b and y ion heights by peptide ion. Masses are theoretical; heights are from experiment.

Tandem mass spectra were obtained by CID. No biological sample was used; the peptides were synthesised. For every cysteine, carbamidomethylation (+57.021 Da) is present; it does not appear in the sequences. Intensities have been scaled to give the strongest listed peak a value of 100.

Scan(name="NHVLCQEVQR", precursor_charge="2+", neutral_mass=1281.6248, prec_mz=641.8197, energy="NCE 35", peakList=[(252.109, 31, "b_2"), (303.178, 5, "y_2"), (330.177, 1, "y_5²⁺"), (351.178, 44, "b_3"), (402.246, 8, "y_3"), (410.193, 1, "y_6²⁺"), (441.200, 1, "b_7²⁺"), (464.262, 15, "b_4"), (466.735, 5, "y_7²⁺"), (490.735, 1, "b_8²⁺"), (516.269, 1, "y_8²⁺"), (531.289, 6, "y_4"), (554.764, 1, "b_9²⁺"), (584.798, 25, "y_9²⁺"), (624.292, 64, "b_5"), (659.347, 13, "y_5"), (752.351, 6, "b_6"), (819.378, 46, "y_6"), (881.393, 11, "b_7"), (932.462, 100, "y_7"), (980.462, 7, "b_8"), (1031.530, 64, "y_8"), (1108.520, 7, "b_9"), (1168.589, 1, "y_9")])

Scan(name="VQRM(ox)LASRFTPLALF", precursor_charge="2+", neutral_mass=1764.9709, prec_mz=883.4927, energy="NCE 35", peakList=[(279.170, 1, "y_2"), (350.207, 2, "y_3"), (384.235, 17, "b_3"), (463.292, 1, "y_4"), (479.766, 5, "b_8²⁺"), (526.300, 6, "y_9²⁺"), (531.271, 5, "b_4"), (553.300, 7, "b_9²⁺"), (560.344, 23, "y_5"), (603.824, 15, "b_10²⁺"), (618.361, 2, "y_11²⁺"), (644.355, 9, "b_5"), (652.351, 5, "b_11²⁺"), (661.392, 9, "y_6"), (708.893, 8, "b_12²⁺"), (715.392, 7, "b_6"), (744.411, 29, "b_13²⁺"), (769.929, 48, "y_13²⁺"), (800.953, 100, "b_14²⁺"), (802.424, 23, "b_7"), (808.460, 7, "y_7"), (833.958, 22, "y_14²⁺"), (958.525, 6, "b_8"), (964.561, 7, "y_8"), (1051.594, 13, "y_9"), (1105.594, 4, "b_9"), (1122.631, 10, "y_10"), (1206.641, 2, "b_10"), (1235.715, 11, "y_11"), (1303.694, 1, "b_11"), (1382.750, 10, "y_12"), (1416.778, 1, "b_12"), (1487.815, 1, "b_13"), (1538.851, 1, "y_13")])

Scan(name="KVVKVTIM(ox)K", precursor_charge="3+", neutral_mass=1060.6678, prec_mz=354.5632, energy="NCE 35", peakList=[(147.113, 2, "y_1"), (164.123, 1, "b_3²⁺"), (204.120, 1, "y_3²⁺"), (228.171, 5, "b_2"), (254.644, 4, "y_4²⁺"), (277.705, 5, "b_5²⁺"), (294.148, 4, "y_2"), (304.178, 13, "y_5²⁺"), (368.225, 6, "y_6²⁺"), (384.771, 1, "b_7²⁺"), (407.232, 10, "y_3"), (417.760, 25, "y_7²⁺"), (455.334, 9, "b_4"), (467.294, 100, "y_8²⁺"), (508.280, 22, "y_4"), (554.402, 1, "b_5"), (607.348, 7, "y_5"), (655.450, 1, "b_6"), (735.443, 3, "y_6"), (768.534, 1, "b_7")])

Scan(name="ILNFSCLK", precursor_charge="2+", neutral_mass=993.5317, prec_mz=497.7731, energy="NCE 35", peakList=[(147.113, 1, "y_1"), (227.175, 22, "b_2"), (260.197, 1, "y_2"), (327.668, 1, "y_5²⁺"), (341.218, 8, "b_3"), (384.689, 4, "y_6²⁺"), (420.228, 2, "y_3"), (441.231, 2, "y_7²⁺"), (488.287, 8, "b_4"), (507.260, 12, "y_4"), (575.319, 1, "b_5"), (654.328, 16, "y_5"), (735.349, 1, "b_6"), (768.371, 100, "y_6"), (848.433, 2, "b_7"), (881.455, 7, "y_7")])

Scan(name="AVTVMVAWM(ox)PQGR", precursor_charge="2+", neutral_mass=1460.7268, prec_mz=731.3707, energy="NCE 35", peakList=[(232.140, 3, "y_2"), (272.160, 2, "b_3"), (360.199, 1, "y_3"), (371.229, 2, "b_4"), (395.687, 1, "y_6²⁺"), (431.205, 1, "y_7²⁺"), (457.252, 100, "y_4"), (480.740, 1, "y_8²⁺"), (502.269, 6, "b_5"), (546.260, 2, "y_9²⁺"), (595.794, 6, "y_10²⁺"), (601.338, 15, "b_6"), (604.287, 41, "y_5"), (646.318, 9, "y_11²⁺"), (672.375, 25, "b_7"), (790.366, 57, "y_6"), (858.454, 20, "b_8"), (861.404, 32, "y_7"), (960.472, 16, "y_8"), (1005.490, 72, "b_9"), (1091.512, 11, "y_9"), (1102.542, 1, "b_10"), (1190.581, 3, "y_10"), (1230.601, 7, "b_11"), (1287.622, 2, "b_12"), (1291.629, 2, "y_11")])

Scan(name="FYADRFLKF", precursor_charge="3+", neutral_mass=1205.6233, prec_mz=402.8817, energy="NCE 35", peakList=[(166.086, 1, "y_1"), (204.136, 1, "y_3²⁺"), (277.670, 1, "y_4²⁺"), (294.181, 1, "y_2"), (311.139, 8, "b_2"), (327.156, 1, "b_5²⁺"), (355.721, 2, "y_5²⁺"), (382.176, 1, "b_3"), (407.265, 1, "y_3"), (413.235, 2, "y_6²⁺"), (448.753, 100, "y_7²⁺"), (457.232, 1, "b_7²⁺"), (497.203, 1, "b_4"), (521.279, 1, "b_8²⁺"), (530.285, 38, "y_8²⁺"), (554.334, 1, "y_4"), (653.304, 1, "b_5"), (710.435, 1, "y_5"), (800.373, 1, "b_6"), (825.462, 1, "y_6"), (896.499, 1, "y_7"), (913.457, 1, "b_7")])

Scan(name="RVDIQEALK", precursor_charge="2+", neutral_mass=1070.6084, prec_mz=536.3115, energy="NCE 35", peakList=[(256.177, 3, "b_2"), (260.197, 16, "y_2"), (294.671, 1, "y_5²⁺"), (306.677, 6, "b_5²⁺"), (331.234, 26, "y_3"), (351.213, 1, "y_6²⁺"), (371.198, 67, "b_6²⁺"), (371.204, 67, "b_3"), (406.717, 10, "b_7²⁺"), (458.261, 1, "y_8²⁺"), (460.277, 8, "y_4"), (463.259, 1, "b_8²⁺"), (484.288, 17, "b_4"), (588.335, 3, "y_5"), (612.346, 24, "b_5"), (701.419, 40, "y_6"), (741.389, 80, "b_6"), (812.426, 94, "b_7"), (816.446, 6, "y_7"), (915.515, 6, "y_8"), (925.510, 100, "b_8")])

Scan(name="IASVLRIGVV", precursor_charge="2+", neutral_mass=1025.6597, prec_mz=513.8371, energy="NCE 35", peakList=[(185.128, 20, "b_2"), (217.155, 10, "y_2"), (272.160, 6, "b_3"), (272.184, 6, "y_5²⁺"), (274.176, 5, "y_3"), (320.711, 1, "b_6²⁺"), (328.726, 1, "y_6²⁺"), (371.229, 9, "b_4"), (377.253, 1, "b_7²⁺"), (378.261, 1, "y_7²⁺"), (387.260, 19, "y_4"), (405.763, 6, "b_8²⁺"), (421.777, 13, "y_8²⁺"), (455.298, 68, "b_9²⁺"), (457.295, 4, "y_9²⁺"), (484.313, 9, "b_5"), (543.361, 31, "y_5"), (640.414, 34, "b_6"), (656.445, 64, "y_6"), (753.498, 18, "b_7"), (755.514, 14, "y_7"), (810.520, 25, "b_8"), (842.546, 100, "y_8"), (909.588, 22, "b_9"), (913.583, 9, "y_9")])

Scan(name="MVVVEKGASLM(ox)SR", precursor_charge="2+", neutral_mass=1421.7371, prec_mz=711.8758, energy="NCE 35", peakList=[(231.116, 10, "b_2"), (262.151, 3, "y_2"), (330.185, 23, "b_3"), (369.184, 2, "y_7²⁺"), (372.210, 3, "b_7²⁺"), (409.186, 9, "y_3"), (429.253, 9, "b_4"), (433.232, 3, "y_8²⁺"), (451.244, 4, "b_9²⁺"), (497.753, 5, "y_9²⁺"), (522.270, 8, "y_4"), (547.287, 24, "y_10²⁺"), (558.296, 20, "b_5"), (581.304, 3, "b_11²⁺"), (596.821, 33, "y_11²⁺"), (609.302, 18, "y_5"), (624.820, 5, "b_12²⁺"), (646.356, 10, "y_12²⁺"), (680.340, 100, "y_6"), (686.391, 6, "b_6"), (737.361, 86, "y_7"), (743.412, 6, "b_7"), (814.449, 11, "b_8"), (865.456, 37, "y_8"), (901.481, 7, "b_9"), (994.499, 30, "y_9"), (1014.565, 3, "b_10"), (1093.567, 15, "y_10"), (1161.601, 2, "b_11"), (1192.635, 5, "y_11"), (1248.633, 7, "b_12")])

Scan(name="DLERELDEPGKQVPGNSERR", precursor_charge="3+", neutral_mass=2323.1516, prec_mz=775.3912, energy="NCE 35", peakList=[(229.118, 1, "b_2"), (274.151, 1, "y_4²⁺"), (322.156, 1, "b_5²⁺"), (331.172, 10, "y_5²⁺"), (331.220, 10, "y_2"), (358.161, 1, "b_3"), (408.210, 8, "y_7²⁺"), (436.211, 1, "b_7²⁺"), (457.744, 3, "y_8²⁺"), (460.263, 1, "y_3"), (500.733, 1, "b_8²⁺"), (514.262, 5, "b_4"), (547.295, 2, "y_4"), (549.259, 1, "b_9²⁺"), (585.821, 3, "y_10²⁺"), (614.331, 7, "y_11²⁺"), (643.305, 6, "b_5"), (661.338, 2, "y_5"), (662.858, 72, "y_12²⁺"), (705.847, 7, "b_12²⁺"), (718.359, 40, "y_6"), (727.379, 64, "y_13²⁺"), (755.381, 26, "b_13²⁺"), (756.389, 22, "b_6"), (784.892, 2, "y_14²⁺"), (815.412, 15, "y_7"), (832.418, 3, "b_15²⁺"), (841.434, 7, "y_15²⁺"), (871.416, 100, "b_7"), (889.439, 4, "b_16²⁺"), (905.956, 9, "y_16²⁺"), (914.480, 4, "y_8"), (997.477, 17, "b_18²⁺"), (1000.458, 54, "b_8"), (1042.539, 1, "y_9"), (1048.528, 2, "y_18²⁺"), (1075.527, 21, "b_19²⁺"), (1097.511, 1, "b_9"), (1154.532, 5, "b_10"), (1170.634, 1, "y_10"), (1227.655, 1, "y_11"), (1282.627, 5, "b_11"), (1324.708, 1, "y_12"), (1410.686, 1, "b_12"), (1509.754, 3, "b_13"), (1568.778, 1, "y_14"), (1663.829, 1, "b_15"), (1681.862, 1, "y_15"), (1864.904, 1, "b_17"), (1993.946, 1, "b_18")])

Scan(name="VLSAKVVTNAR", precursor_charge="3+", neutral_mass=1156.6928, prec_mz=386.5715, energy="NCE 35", peakList=[(175.119, 1, "y_1"), (213.160, 17, "b_2"), (231.127, 1, "y_4²⁺"), (246.156, 1, "y_2"), (250.166, 1, "b_5²⁺"), (280.661, 1, "y_5²⁺"), (299.700, 1, "b_6²⁺"), (300.192, 1, "b_3"), (330.195, 1, "y_6²⁺"), (349.234, 1, "b_7²⁺"), (360.199, 1, "y_3"), (371.229, 1, "b_4"), (394.243, 1, "y_7²⁺"), (399.758, 1, "b_8²⁺"), (429.761, 2, "y_8²⁺"), (461.247, 3, "y_4"), (473.277, 100, "y_9²⁺"), (492.298, 1, "b_10²⁺"), (499.324, 1, "b_5"), (529.819, 15, "y_10²⁺"), (560.315, 1, "y_5"), (598.392, 1, "b_6"), (659.383, 1, "y_6"), (697.461, 1, "b_7")])

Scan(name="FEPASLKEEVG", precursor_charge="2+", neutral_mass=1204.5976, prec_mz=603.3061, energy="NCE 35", peakList=[(175.108, 1, "y_2"), (277.118, 15, "b_2"), (281.148, 1, "y_5²⁺"), (304.150, 1, "y_3"), (337.690, 1, "y_6²⁺"), (374.171, 1, "b_3"), (381.206, 1, "y_7²⁺"), (387.213, 1, "b_7²⁺"), (433.193, 1, "y_4"), (445.208, 2, "b_4"), (451.735, 1, "b_8²⁺"), (465.251, 100, "y_9²⁺"), (516.256, 2, "b_9²⁺"), (529.772, 1, "y_10²⁺"), (532.240, 2, "b_5"), (561.288, 3, "y_5"), (565.790, 25, "b_10²⁺"), (645.324, 4, "b_6"), (674.372, 2, "y_6"), (761.404, 5, "y_7"), (773.419, 1, "b_7"), (832.441, 1, "y_8"), (902.462, 1, "b_8"), (929.494, 45, "y_9"), (1031.504, 5, "b_9"), (1058.536, 1, "y_10"), (1130.573, 1, "b_10")])

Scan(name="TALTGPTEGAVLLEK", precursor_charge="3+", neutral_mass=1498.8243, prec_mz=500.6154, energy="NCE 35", peakList=[(147.113, 6, "y_1"), (173.092, 19, "b_2"), (195.123, 3, "y_3²⁺"), (276.155, 26, "y_2"), (286.176, 6, "b_3"), (301.200, 30, "y_5²⁺"), (336.718, 18, "y_6²⁺"), (365.229, 56, "y_7²⁺"), (387.224, 29, "b_4"), (389.239, 67, "y_3"), (429.750, 15, "y_8²⁺"), (444.245, 23, "b_5"), (480.274, 55, "y_9²⁺"), (502.324, 12, "y_4"), (528.800, 5, "y_10²⁺"), (541.298, 8, "b_6"), (557.311, 7, "y_11²⁺"), (601.392, 100, "y_5"), (607.835, 13, "y_12²⁺"), (642.346, 14, "b_7"), (664.377, 25, "y_13²⁺"), (672.429, 27, "y_6"), (699.896, 5, "y_14²⁺"), (729.451, 71, "y_7"), (771.388, 14, "b_8"), (828.410, 9, "b_9"), (858.493, 15, "y_8"), (899.447, 8, "b_10"), (959.541, 1, "y_9"), (998.515, 3, "b_11"), (1111.599, 1, "b_12")])

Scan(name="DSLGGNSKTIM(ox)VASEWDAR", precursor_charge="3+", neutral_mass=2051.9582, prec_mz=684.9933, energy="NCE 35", peakList=[(203.066, 2, "b_2"), (246.156, 15, "y_2"), (274.135, 1, "y_4²⁺"), (316.150, 5, "b_3"), (361.183, 10, "y_3"), (373.172, 9, "b_4"), (380.185, 2, "b_8²⁺"), (382.172, 11, "y_6²⁺"), (430.193, 4, "b_5"), (467.225, 6, "y_8²⁺"), (487.251, 10, "b_10²⁺"), (540.743, 28, "y_9²⁺"), (544.236, 9, "b_6"), (547.262, 41, "y_4"), (560.769, 29, "b_11²⁺"), (597.285, 12, "y_10²⁺"), (610.303, 73, "b_12²⁺"), (631.268, 10, "b_7"), (645.822, 100, "b_13²⁺"), (676.305, 56, "y_5"), (689.338, 1, "b_14²⁺"), (753.859, 11, "b_15²⁺"), (755.372, 18, "y_13²⁺"), (759.363, 10, "b_8"), (763.337, 79, "y_6"), (812.393, 16, "y_14²⁺"), (834.374, 48, "y_7"), (840.904, 38, "y_15²⁺"), (846.898, 9, "b_16²⁺"), (860.411, 30, "b_9"), (869.415, 96, "y_16²⁺"), (925.957, 8, "y_17²⁺"), (933.442, 22, "y_8"), (939.931, 8, "b_18²⁺"), (973.495, 16, "b_10"), (1080.478, 13, "y_9"), (1120.530, 5, "b_11"), (1193.562, 1, "y_10"), (1219.599, 3, "b_12"), (1290.636, 1, "b_13"), (1377.668, 1, "b_14")])